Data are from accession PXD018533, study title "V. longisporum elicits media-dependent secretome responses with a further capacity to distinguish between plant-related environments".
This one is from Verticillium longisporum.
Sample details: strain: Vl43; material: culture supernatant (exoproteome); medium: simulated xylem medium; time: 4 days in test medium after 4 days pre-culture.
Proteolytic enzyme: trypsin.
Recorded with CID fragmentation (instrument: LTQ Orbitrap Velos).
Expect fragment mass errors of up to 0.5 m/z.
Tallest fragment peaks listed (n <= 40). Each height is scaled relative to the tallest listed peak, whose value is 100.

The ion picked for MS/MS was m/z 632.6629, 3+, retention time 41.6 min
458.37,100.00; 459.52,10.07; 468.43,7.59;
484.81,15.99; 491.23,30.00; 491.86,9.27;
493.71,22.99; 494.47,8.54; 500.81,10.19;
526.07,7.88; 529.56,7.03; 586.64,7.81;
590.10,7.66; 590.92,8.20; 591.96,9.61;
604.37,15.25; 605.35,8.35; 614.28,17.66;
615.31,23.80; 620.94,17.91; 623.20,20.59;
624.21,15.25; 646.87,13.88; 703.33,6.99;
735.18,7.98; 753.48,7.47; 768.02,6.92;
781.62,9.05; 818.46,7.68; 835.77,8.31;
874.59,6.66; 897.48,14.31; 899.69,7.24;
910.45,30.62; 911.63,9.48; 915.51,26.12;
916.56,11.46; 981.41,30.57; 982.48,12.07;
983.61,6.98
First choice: FNKYDLEAPTILQTDK (almost certain)
Formula: C86H134N20O28
Mass error: -0.4 ppm
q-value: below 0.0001
Precursor neutral mass: 1894.967 Da
Marked peaks: 458.37 y8++; 910.45 b7; 981.41 b8; 491.23 y4; 915.51 y8; 615.31 y11++; 493.71 y9++; 484.81 y9-H2O++; 604.37 y5; 897.48 y8-H2O; 646.87 b11++; 982.48 b8 isotope; 916.56 y8 isotope; 911.63 b7 isotope; 818.46 y7; 703.33 b12++